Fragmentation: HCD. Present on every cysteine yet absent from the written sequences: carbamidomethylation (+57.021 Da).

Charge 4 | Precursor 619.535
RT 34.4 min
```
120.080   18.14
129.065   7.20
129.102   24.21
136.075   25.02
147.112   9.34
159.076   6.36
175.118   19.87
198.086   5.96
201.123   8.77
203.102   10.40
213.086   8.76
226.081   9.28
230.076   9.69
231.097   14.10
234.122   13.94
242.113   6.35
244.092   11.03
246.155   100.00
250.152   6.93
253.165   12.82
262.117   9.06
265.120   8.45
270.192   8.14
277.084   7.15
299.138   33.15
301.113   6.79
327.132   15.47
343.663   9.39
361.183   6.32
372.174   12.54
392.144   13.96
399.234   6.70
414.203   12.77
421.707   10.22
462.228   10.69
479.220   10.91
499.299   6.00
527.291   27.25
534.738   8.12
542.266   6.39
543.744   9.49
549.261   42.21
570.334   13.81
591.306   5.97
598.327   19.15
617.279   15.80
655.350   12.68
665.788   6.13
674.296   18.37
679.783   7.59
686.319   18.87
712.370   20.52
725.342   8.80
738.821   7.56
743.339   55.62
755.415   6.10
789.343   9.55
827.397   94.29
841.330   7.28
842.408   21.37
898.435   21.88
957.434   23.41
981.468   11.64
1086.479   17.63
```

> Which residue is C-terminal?
Arginine, written R.

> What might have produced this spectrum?
#1 LREQAGGDATENFEDVGHSTDAR (0.99)

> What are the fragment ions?
mz,ion
120.080,Imm-F
129.065,AG internal
175.118,y1
203.102,TE-CO internal
213.086,TE-H2O internal
226.081,EN-H2O internal
230.076,GGD internal
231.097,TE internal
234.122,NF-CO internal
244.092,EN internal
246.155,y2
253.165,b2-NH3
262.117,NF internal
270.192,b2
301.113,AGGD internal
343.663,y6++
361.183,y3
372.174,y7++
392.144,FED internal
399.234,b3
414.203,b8++
421.707,y8++
462.228,y4
479.220,y9++
499.299,a4
527.291,b4
534.738,y10-H2O++
543.744,y10++
549.261,y5
570.334,a5
598.327,b5
617.279,y11++
655.350,b6
665.788,y12-NH3++
674.296,y12++
686.319,y6
712.370,b7
738.821,y13++
743.339,y7
789.343,y14++
827.397,b8
842.408,y8
898.435,b9
957.434,y9
981.468,b10-H2O
1086.479,y10

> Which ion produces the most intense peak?
The peak at m/z 246.155 is y2: the last 2 residues (AR), charge 1+.

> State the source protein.
Cytochrome b5 (CYB5A, P00167), residues 51 to 73.

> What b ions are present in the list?
b2, b3, b4, b5, b6, b7, b8 and b9.

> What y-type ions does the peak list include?
y1, y2, y3, y4, y5, y6, y7, y8, y9, y10, y11, y12, y13 and y14.